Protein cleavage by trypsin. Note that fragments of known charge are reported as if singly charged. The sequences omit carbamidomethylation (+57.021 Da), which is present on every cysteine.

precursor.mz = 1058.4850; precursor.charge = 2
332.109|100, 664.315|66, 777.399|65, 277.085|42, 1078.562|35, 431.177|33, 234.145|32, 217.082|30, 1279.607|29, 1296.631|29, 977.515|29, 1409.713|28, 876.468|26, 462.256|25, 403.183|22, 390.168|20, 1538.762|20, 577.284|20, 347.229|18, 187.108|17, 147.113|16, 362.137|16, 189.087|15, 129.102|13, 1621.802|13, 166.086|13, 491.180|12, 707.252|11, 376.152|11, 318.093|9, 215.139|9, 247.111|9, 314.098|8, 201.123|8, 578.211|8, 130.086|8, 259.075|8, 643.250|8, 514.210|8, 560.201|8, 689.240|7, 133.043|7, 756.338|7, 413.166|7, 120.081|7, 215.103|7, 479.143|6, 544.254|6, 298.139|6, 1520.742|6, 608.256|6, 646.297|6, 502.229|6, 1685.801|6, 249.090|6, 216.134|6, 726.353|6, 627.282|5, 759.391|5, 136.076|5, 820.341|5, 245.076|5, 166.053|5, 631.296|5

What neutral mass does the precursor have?
Using (m/z − 1.00728) × 2, the mass is 2114.955 Da.

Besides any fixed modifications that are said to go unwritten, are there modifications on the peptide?
Yes, report oxidation on M5 and dioxidation on W8.

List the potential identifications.
1) SEDVM(+15.99)ELW(+31.99)TTVLSDDLSK	0.90

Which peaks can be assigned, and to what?
y_1-H2O at 129.10; y_1-NH3 at 130.09; y_1 at 147.11; internal DV-CO at 187.11; a_2 at 189.09; internal TV at 201.12; internal DV at 215.10; y_2-H2O at 216.13; b_2 at 217.08; y_2 at 234.15; internal ED at 245.08; internal VM(+15.99) at 247.11; internal M(+15.99)E-CO at 249.09; internal M(+15.99)E-H2O at 259.08; internal M(+15.99)E at 277.09; b_3-H2O at 314.10; internal SDD at 318.09; b_3 at 332.11; y_3 at 347.23; internal DVM(+15.99) at 362.14; internal VM(+15.99)E at 376.15; internal M(+15.99)EL at 390.17; a_4 at 403.18; b_4-H2O at 413.17; b_4 at 431.18; y_4 at 462.26; internal EDVM(+15.99) at 491.18; b_5-CH4SO at 514.21; b_5-H2O at 560.20; y_5 at 577.28; b_5 at 578.21; b_6-CH4SO at 643.25; y_6 at 664.32; b_6-H2O at 689.24; b_6 at 707.25; b_7-CH4SO at 756.34; y_7-H2O at 759.39; y_7 at 777.40; b_7 at 820.34; y_8 at 876.47; y_9 at 977.52; y_10 at 1078.56; y_11-NH3 at 1279.61; y_11 at 1296.63; y_12 at 1409.71; y_13-H2O at 1520.74; y_13 at 1538.76; y_14-CH4SO at 1621.80; y_14 at 1685.80

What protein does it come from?
ER membrane protein complex subunit 2 (LOC118269694, A0A9R0D5U7, Spodoptera frugiperda), residues 28 to 45.

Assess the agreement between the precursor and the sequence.
Referenced to the computed m/z of 1058.4855, the error is -0.5 ppm.

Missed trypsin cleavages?
None.

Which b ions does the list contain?
b2, b3, b4, b5, b6 and b7.